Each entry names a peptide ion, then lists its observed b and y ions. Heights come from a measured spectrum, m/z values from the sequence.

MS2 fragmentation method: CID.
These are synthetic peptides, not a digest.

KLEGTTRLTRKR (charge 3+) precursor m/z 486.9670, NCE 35
152.1106	1	y2++
175.1190	7	y1
186.1181	1	b3++
230.1611	1	y3++
242.1863	3	b2
280.6850	1	y4++
303.2139	2	y2
315.6765	1	b6++
337.2270	1	y5++
371.2289	4	b3
393.7271	2	b7++
415.2776	1	y6++
450.2691	1	b8++
459.3150	1	y3
465.8014	1	y7++
516.3253	3	y8++
529.2980	1	b5
544.8360	28	y9++
560.3627	1	y4
578.8435	5	b10++
609.3573	72	y10++
630.3457	1	b6
642.8909	42	b11++
665.8993	100	y11++
673.4468	2	y5
786.4468	1	b7
899.5309	1	b8
1000.5786	1	b9
1156.6797	1	b10

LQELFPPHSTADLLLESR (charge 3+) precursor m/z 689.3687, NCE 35
196.1004	1	y3++
242.1499	10	b2
252.6425	1	y4++
262.1510	2	y2
309.1845	1	y5++
371.1925	8	b3
391.1936	3	y3
423.2400	1	y7++
481.7584	1	b8++
484.2766	6	b4
504.2776	7	y4
509.2824	1	y9++
525.2744	1	b9++
575.7982	1	b10++
611.3168	1	b11++
617.3617	4	y5
621.3279	2	y11++
631.3450	17	b5
668.8303	4	b12++
669.8542	2	y12++
718.3806	100	y13++
725.3723	3	b13++
728.3978	1	b6
730.4457	2	y6
781.9143	5	b14++
791.9149	37	y14++
825.4505	1	b7
838.4564	3	b15++
845.4727	2	y7
848.4568	20	y15++
902.9776	3	b16++
912.9781	99	y16++
916.5098	2	y8
946.4937	1	b17++
962.5094	1	b8
977.0074	1	y17++
1017.5575	1	y9
1049.5415	1	b9
1104.5895	1	y10
1150.5891	1	b10
1221.6262	1	b11
1241.6484	1	y11
1336.6532	1	b12
1338.7012	1	y12
1435.7540	1	y13
1449.7373	1	b13
1675.9054	1	b15
1695.9065	1	y15

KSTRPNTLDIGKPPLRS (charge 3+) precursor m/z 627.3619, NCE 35
188.1212	1	y3++
216.1343	1	b2
236.6475	1	y4++
237.1452	1	b4++
262.1510	1	y2
285.1739	6	y5++
317.1819	1	b3
349.2214	2	y6++
375.2350	1	y3
377.7321	2	y7++
393.2169	1	b7++
434.2742	11	y8++
449.7589	3	b8++
472.2878	8	y4
473.2831	6	b4
491.7876	3	y9++
507.2724	20	b9++
548.3297	3	y10++
563.8144	11	b10++
569.3406	100	y5
570.3358	32	b5
592.3251	25	b11++
598.8535	14	y11++
656.3726	35	b12++
684.3787	3	b6
697.4355	6	y6
704.4014	5	y13++
704.8990	5	b13++
753.4254	2	b14++
754.4570	20	y7
782.4519	2	y14++
785.4265	4	b7
809.9674	3	b15++
832.9758	5	y15++
867.5411	11	y8
876.4918	22	y16++
898.5105	3	b8
982.5680	5	y9
1013.5374	20	b9
1095.6521	1	y10
1126.6215	8	b10
1183.6429	7	b11
1196.6997	1	y11
1311.7379	1	b12
1407.7954	1	y13
1408.7906	1	b13

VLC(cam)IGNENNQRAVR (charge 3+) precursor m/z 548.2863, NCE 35
173.1159	1	y3++
175.1190	1	y1
213.1598	6	b2
251.1664	1	y4++
274.1874	1	y2
315.1957	1	y5++
345.2245	1	y3
372.2172	1	y6++
373.1904	11	b3
429.2386	3	y7++
486.2745	4	b4
493.7599	2	y8++
501.3256	1	y4
550.7814	1	y9++
579.2921	40	y10++
629.3842	1	y5
649.8171	1	b11++
657.3389	1	b6
715.8495	100	y12++
734.8699	1	b13++
743.4271	1	y6
772.3915	3	y13++
786.3815	1	b7
857.4700	1	y7
900.4244	1	b8
1014.4673	1	b9
1100.5555	1	y9
1157.5770	1	y10

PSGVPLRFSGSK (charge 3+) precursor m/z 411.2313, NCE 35
147.1128	2	y1
185.0921	8	b2
189.6028	1	y4++
234.1448	1	y2
242.1135	2	b3
263.1370	1	y5++
291.1663	1	y3
341.1819	8	b4
341.1876	8	y6++
354.2136	1	b7++
378.1983	1	y4
397.7296	1	y7++
427.7478	1	b8++
438.2347	2	b5
446.2560	38	y8++
471.2638	1	b9++
495.7902	3	y9++
499.7745	1	b10++
524.3009	47	y10++
525.2667	59	y5
543.2905	3	b11++
551.3188	1	b6
567.8170	100	y11++
681.3679	1	y6
707.4199	1	b7
794.4519	1	y7
854.4883	1	b8
891.5047	5	y8
941.5203	1	b9
990.5731	1	y9
998.5418	1	b10

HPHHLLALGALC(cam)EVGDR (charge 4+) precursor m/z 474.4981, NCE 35
174.0873	1	y3++
175.1190	3	y1
208.1118	1	b5+++
223.6215	6	y4++
235.1190	2	b2
255.1220	1	b4++
269.4855	1	b7+++
288.1428	4	y5++
290.1459	11	y2
307.1802	1	b8+++
311.6641	1	b5++
347.1674	91	y3
368.1581	28	y6++
368.2061	28	b6++
372.1779	1	b3
387.5611	38	b11+++
424.7002	13	y7++
446.2358	41	y4
483.9189	27	b13+++
488.7295	5	y9++
488.7774	5	b9++
509.2368	1	b4
516.9417	74	b14+++
524.2960	69	b10++
535.9488	12	b15+++
545.2715	1	y10++
574.2911	3	b16+++
575.2784	55	y5
580.7900	100	y11++
580.8380	100	b11++
586.6420	1	y16+++
622.3209	1	b5
637.3321	1	y12++
660.8533	27	b12++
725.3746	75	b13++
735.3090	16	y6
735.4049	16	b6
774.9088	1	b14++
803.4196	1	b15++
806.4420	1	b7
830.9330	1	y15++
848.3931	1	y7
919.4302	1	y8
919.5261	1	b8
1047.5847	1	b10

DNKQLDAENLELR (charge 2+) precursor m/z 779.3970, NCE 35
230.0771	1	b2
288.2030	7	y2
358.1721	4	b3
387.2112	1	y6++
393.1931	1	b7++
417.2456	6	y3
480.2433	1	y8++
486.2307	13	b4
530.3297	5	y4
571.2778	1	b10++
599.3148	11	b5
600.8146	3	y10++
644.3726	15	y5
664.8621	34	y11++
692.3412	1	b12++
714.3417	24	b6
721.8835	100	y12++
773.4152	5	y6
785.3788	1	b7
844.4523	52	y7
914.4214	4	b8
959.4792	53	y8
1028.4644	1	b9
1072.5634	58	y9
1141.5483	3	b10
1200.6219	41	y10
1270.5909	5	b11
1328.7168	1	y11
1383.6750	3	b12

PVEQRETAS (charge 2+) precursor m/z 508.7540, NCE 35
177.0870	3	y2
197.1284	20	b2
278.1347	1	y3
305.6690	3	b5++
326.1711	12	b3
346.1721	1	y6++
370.1903	9	b6++
407.1772	13	y4
420.7141	31	b7++
454.2296	6	b4
456.2327	92	b8++
460.2276	2	y8++
563.2784	10	y5
610.3307	6	b5
691.3369	21	y6
739.3734	10	b6
820.3795	100	y7
840.4210	11	b7
911.4581	5	b8
919.4479	12	y8